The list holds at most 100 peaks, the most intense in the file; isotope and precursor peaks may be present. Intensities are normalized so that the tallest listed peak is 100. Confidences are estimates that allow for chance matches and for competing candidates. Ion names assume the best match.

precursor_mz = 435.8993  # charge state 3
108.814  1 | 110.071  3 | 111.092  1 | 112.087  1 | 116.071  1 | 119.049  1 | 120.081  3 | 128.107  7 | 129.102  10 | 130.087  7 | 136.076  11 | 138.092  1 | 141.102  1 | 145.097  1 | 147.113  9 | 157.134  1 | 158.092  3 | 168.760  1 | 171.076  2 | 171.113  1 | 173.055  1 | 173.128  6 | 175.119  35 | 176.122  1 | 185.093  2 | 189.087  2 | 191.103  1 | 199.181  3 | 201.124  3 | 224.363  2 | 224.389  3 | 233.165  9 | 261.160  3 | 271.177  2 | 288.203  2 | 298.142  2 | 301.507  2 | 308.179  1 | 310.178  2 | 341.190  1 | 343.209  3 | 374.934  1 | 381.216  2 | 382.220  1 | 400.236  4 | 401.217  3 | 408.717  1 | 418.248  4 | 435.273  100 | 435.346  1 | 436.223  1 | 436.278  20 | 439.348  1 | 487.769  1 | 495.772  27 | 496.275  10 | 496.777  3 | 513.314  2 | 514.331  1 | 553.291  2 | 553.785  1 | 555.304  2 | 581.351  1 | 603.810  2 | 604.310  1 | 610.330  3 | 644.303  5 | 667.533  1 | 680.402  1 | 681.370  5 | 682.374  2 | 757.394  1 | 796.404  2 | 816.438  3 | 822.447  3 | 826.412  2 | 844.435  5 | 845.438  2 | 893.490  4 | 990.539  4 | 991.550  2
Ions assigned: y1+ +K (147.113) | y2+ +Y (310.178) | y3+ +A (381.216) | y7+ (822.447) | y8+ +A (893.490) | y9+ +P (990.539) | y9++ (495.772) | y10++ +D (553.291) | y11++ +T (603.810) | b2+ +VT (201.124) | y1-H2O+ (129.102) | y1-NH3+ (130.087) | b3-H2O+ (298.142) | a2+ (173.128) | int PAGR (382.220) | int PAGRVE (610.330) | R-NH3 immonium (112.087) | Y immonium (136.076) | y9++ iso1 (496.275) | y9++ iso2 (496.777) | y11++ iso1 (604.310) | y9+ iso1 (991.550)
First choice: VTDPAGRVEAYK
Posterior probability: 99%
PTMs: none | Elemental formula: C57H92N16O19 | Calculated mass: 1304.6725 Da | Precursor error: +2.8 ppm | Observed mass: 1304.676 Da | Stretches of unproven order: G6-E9

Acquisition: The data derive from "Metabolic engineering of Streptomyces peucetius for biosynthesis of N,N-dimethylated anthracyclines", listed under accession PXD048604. Sample organism: Streptomyces peucetius subsp. caesius. The digestion used trypsin. Instrument: Q Exactive HF (fragmentation by HCD).